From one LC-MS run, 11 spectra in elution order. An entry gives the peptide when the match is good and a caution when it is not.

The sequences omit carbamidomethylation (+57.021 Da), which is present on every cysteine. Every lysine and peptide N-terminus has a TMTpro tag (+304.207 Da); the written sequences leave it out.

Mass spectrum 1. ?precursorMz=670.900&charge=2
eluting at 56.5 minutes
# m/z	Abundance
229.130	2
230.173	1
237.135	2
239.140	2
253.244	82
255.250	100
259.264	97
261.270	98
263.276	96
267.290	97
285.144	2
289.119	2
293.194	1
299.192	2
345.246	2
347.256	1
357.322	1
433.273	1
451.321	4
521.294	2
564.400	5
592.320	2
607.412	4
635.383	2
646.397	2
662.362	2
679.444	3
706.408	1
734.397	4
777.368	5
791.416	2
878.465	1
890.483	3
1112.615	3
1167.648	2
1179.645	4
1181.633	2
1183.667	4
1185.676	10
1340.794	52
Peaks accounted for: 451.321 [y1], 607.412 [y3], 521.294 [b2], 592.320 [b3], 734.397 [b5], 791.416 [b6], 890.483 [b7], 1340.794 [precursor]
Potential peptides: {"SEAAAGVK": "fairly high"}
Monoisotopic mass: 1339.7957 Da

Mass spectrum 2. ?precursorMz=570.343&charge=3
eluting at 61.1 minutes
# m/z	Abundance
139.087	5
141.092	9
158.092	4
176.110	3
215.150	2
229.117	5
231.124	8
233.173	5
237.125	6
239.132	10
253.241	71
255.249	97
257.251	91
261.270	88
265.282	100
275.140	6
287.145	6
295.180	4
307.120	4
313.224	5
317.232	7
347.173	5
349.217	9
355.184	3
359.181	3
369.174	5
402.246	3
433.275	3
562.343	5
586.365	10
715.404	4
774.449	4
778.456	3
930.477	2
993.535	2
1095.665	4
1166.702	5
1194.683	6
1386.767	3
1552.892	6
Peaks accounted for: 402.246 [y3], 586.365 [y5], 715.404 [y6], 433.275 [b1], 562.343 [b4 2+], 1194.683 [b5], 158.092 [y1-NH3], 1166.702 [a5]
Potential peptides: {"QKEEALVQR": "fairly high"}
Monoisotopic mass: 1708.0129 Da

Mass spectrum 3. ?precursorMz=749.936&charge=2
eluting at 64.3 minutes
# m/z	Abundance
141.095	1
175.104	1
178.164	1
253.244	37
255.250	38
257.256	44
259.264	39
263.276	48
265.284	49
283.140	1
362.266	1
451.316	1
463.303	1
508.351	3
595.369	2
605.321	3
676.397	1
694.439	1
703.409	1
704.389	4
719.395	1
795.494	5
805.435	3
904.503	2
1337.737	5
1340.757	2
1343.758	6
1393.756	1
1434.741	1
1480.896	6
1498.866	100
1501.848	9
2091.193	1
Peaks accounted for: 451.316 [y1], 595.369 [y3], 694.439 [y4], 795.494 [y5], 605.321 [b3], 704.389 [b4], 805.435 [b5], 904.503 [b6], 676.397 [a4], 1498.866 [precursor]
Potential peptides: {"GENVTVSGK": "fairly high"}
Monoisotopic mass: 1497.8648 Da

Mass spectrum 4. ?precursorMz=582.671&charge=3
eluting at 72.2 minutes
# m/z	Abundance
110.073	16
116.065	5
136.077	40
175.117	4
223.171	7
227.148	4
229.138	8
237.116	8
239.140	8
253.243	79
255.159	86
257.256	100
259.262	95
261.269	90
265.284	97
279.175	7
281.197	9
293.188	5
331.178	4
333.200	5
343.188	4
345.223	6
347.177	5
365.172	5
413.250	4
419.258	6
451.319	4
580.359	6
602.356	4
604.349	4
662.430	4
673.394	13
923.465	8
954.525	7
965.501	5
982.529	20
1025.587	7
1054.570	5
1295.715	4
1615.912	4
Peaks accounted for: 451.319 [y1], 580.359 [y2], 982.529 [b6], 1295.715 [b9], 602.356 [b3-NH3], 673.394 [b4-NH3], 965.501 [b6-NH3], 136.077 [immonium Y]
Potential peptides: {"RASAYEALEK": "fairly high"}
Monoisotopic mass: 1744.9969 Da

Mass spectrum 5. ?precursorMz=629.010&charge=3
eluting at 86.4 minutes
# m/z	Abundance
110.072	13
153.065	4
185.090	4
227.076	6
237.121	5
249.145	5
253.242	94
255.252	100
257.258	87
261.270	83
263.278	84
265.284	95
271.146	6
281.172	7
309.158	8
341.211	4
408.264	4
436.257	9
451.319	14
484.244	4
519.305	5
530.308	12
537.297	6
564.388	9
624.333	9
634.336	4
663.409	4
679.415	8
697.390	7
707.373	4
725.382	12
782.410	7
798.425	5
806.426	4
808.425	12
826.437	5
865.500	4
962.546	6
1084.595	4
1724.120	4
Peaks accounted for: 451.319 [y1], 865.500 [y5], 962.546 [y6], 530.308 [y7 2+], 436.257 [b1], 537.297 [b2], 624.333 [b3], 725.382 [b4], 826.437 [b5], 707.373 [b4-H2O], 808.425 [b5-H2O], 408.264 [a1], 697.390 [a4]
Potential peptides: {"MTSTTPPGEDIK": "fairly high"}
Monoisotopic mass: 1884.0160 Da

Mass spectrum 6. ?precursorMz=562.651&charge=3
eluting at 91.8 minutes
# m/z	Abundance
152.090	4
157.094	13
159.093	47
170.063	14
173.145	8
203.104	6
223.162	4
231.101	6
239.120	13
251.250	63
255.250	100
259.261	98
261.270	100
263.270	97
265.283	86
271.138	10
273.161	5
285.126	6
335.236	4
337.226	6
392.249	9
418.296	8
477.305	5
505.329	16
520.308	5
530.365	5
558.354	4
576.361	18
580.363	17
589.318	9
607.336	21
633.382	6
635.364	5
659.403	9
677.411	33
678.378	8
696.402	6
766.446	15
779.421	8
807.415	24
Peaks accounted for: 580.363 [y2], 766.446 [y3], 392.249 [b1], 520.308 [b2], 607.336 [b3], 678.378 [b4], 807.415 [b5], 779.421 [a5], 159.093 [immonium W]
Potential peptides: {"SQSAEIWEK": "high"}
Monoisotopic mass: 1684.9281 Da

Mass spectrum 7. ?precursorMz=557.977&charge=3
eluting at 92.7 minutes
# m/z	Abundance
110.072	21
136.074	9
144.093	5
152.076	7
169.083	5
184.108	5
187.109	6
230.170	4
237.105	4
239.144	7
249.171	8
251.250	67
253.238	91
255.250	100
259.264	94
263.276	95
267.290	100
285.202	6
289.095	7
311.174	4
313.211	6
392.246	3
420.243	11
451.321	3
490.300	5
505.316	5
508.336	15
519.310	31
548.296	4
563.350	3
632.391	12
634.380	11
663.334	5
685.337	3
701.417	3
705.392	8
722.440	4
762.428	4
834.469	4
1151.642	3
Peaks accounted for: 451.321 [y1], 508.336 [y2], 722.440 [y4], 420.243 [b1], 519.310 [b2], 632.391 [b3], 392.246 [a1]
Potential peptides: {"DVLCGTDVGK": "fairly high"}
Monoisotopic mass: 1670.9159 Da

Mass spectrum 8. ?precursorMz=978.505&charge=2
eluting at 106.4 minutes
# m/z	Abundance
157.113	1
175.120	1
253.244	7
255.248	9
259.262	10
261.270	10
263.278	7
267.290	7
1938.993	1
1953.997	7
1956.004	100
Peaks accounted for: 175.120 [y1], 1956.004 [precursor]
Potential peptides: {"SLAMLGSSEDNTALSR": "low"}

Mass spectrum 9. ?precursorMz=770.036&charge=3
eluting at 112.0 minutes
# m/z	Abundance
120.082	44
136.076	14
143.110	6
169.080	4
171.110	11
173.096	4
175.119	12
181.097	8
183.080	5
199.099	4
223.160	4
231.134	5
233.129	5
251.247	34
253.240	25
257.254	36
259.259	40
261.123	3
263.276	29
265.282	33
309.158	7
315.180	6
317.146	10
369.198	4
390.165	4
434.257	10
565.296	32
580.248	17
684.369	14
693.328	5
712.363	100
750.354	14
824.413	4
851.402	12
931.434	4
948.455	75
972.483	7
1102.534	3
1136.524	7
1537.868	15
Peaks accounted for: 175.119 [y1], 580.248 [y5], 693.328 [y6], 750.354 [y7], 851.402 [y8], 948.455 [y9], 1136.524 [y11], 434.257 [b1], 565.296 [b2], 712.363 [b3], 972.483 [b5], 931.434 [y9-NH3], 684.369 [a3], 233.129 [int PY-CO], 261.123 [int PY], 390.165 [int PYE], 120.082 [immonium F], 136.076 [immonium Y]
Potential peptides: {"EMFPYEASTPTGISASCR": "high"}
Monoisotopic mass: 2307.0836 Da

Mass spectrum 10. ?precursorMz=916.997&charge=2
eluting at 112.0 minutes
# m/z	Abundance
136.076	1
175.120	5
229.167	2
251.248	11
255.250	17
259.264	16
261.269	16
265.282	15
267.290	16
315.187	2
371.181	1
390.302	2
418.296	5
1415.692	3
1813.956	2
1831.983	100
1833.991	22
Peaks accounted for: 175.120 [y1], 1415.692 [y13], 418.296 [b1], 390.302 [a1]
Potential peptides: {"IPQGTVGQVMLDDR": "low"}

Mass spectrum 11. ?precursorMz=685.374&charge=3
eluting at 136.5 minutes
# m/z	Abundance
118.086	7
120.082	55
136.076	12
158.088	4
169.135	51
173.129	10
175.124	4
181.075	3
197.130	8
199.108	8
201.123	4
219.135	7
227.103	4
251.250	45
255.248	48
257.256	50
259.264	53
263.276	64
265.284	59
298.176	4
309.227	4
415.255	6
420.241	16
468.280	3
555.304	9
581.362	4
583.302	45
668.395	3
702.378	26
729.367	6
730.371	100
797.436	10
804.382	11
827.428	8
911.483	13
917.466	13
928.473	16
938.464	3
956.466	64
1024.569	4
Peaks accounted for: 804.382 [y7], 917.466 [y8], 468.280 [b1], 581.362 [b2], 668.395 [b3], 797.436 [b4], 911.483 [b5], 1024.569 [b6], 136.076 [immonium Y]
Potential peptides: {"YISENLIINTDELGR": "fairly high"}
Monoisotopic mass: 2053.1016 Da

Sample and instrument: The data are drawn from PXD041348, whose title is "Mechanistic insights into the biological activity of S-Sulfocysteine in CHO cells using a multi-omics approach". Taxon: Cricetulus griseus. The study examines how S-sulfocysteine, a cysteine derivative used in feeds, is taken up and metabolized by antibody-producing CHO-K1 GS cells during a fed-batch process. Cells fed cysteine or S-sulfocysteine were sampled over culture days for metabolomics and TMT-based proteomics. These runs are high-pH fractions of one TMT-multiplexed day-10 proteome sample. Sample details: run type: fraction series; strain: CHO-K1 GS; material: cells; extract: tryptic peptides, high pH reversed-phase fraction; fraction: fraction 2. The sample was digested using trypsin. Analysis was carried out on timsTOF Pro.